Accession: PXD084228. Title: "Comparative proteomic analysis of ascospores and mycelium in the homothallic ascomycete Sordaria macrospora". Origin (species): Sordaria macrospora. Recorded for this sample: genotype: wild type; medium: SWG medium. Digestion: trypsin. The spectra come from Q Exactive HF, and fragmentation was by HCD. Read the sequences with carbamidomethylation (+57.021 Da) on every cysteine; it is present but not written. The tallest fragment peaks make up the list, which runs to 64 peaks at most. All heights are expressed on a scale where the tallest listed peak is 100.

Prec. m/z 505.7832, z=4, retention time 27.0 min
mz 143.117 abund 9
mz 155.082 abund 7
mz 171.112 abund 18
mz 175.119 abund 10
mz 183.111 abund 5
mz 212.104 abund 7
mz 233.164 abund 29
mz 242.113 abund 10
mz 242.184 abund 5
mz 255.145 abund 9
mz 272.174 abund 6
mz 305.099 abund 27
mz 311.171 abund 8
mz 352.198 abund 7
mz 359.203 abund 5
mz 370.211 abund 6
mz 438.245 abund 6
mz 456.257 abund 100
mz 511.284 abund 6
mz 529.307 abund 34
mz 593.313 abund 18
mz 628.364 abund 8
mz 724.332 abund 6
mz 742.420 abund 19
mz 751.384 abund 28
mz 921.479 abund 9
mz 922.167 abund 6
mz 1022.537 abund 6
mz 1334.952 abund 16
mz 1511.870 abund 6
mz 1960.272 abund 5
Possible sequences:
1) FLKPGSPTGLTGLGTHPSPR	0.90
Formula: C91H146N26O26; Calculated mass: 2019.0902 Da; Share of listed intensity explained: 62%; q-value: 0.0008; Source protein: Uncharacterized protein (SMACR_01691, A0A8S9A144); Position in protein: 21-40; Residues the ladder does not order: F1-L10, T11-L13, G14-T15
Interpreted peaks:
ion	m/z
y1 +R	175.12
y2 +P	272.17
y3 +S	359.20
y4 +P	456.26
y5 +H	593.31
y7 +GT	751.38
y10 +TGL	1022.54
y2-NH3	255.15
y4-H2O	438.25
a2	233.16
int. GL-CO	143.12
int. PG	155.08
int. GL	171.11
int. PGS	242.11
int. LK	242.18
int. KPGS	370.21